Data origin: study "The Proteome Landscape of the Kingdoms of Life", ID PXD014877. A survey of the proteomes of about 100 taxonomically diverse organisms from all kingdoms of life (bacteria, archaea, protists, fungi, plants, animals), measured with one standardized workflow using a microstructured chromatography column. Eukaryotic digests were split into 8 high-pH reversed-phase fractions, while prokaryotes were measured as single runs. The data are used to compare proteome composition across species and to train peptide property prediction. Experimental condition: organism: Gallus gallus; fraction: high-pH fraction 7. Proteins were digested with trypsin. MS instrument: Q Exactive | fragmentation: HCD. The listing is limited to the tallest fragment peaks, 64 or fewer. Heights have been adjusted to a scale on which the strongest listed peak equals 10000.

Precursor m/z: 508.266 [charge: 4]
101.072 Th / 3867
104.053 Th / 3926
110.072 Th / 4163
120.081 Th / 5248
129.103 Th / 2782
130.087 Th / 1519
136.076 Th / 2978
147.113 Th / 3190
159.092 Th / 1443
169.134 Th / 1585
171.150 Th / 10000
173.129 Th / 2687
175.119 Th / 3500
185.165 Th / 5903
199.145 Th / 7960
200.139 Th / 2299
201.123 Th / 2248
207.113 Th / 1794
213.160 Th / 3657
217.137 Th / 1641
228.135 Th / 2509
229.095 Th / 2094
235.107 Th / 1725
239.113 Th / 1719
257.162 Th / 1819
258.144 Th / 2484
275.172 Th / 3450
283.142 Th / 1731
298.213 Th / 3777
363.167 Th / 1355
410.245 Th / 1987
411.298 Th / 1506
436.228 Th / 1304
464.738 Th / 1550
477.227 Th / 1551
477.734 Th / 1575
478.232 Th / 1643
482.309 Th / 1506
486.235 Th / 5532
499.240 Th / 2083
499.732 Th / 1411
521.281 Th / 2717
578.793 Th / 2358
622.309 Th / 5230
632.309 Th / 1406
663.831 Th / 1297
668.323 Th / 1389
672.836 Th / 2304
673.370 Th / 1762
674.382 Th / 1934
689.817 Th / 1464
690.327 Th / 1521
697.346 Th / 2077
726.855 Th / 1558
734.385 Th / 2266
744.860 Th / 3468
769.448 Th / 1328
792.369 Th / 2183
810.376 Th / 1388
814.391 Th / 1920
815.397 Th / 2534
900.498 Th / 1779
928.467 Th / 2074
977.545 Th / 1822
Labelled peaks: y1 +K at 147.113, y5 at 734.385, y6++ +H at 436.228, y7 +G at 928.467, y7++ at 464.738, y8++ +L at 521.281, y9++ +D at 578.793, y10++ +S at 622.309, y11++ +T at 672.836, y13++ +GS at 744.860, y14++ +M at 810.376, b2 +VV at 199.145, b3 +V at 298.213, b4 +L at 411.298, y1-H2O at 129.103, y1-NH3 at 130.087, y11-H2O++ at 663.831, a2 at 171.150, imm. M at 104.053, imm. H at 110.072
Leading candidate: VVVLMGSTSDLGHC[Carbamidomethyl]EK[Carbamidomethyl]IK (confidence 65%); VVVLMGSTSDLGHC[Carbamidomethyl]E[Carbamidomethyl]KIK (confidence 5%)
Too few site-determining ions to place the modification firmly.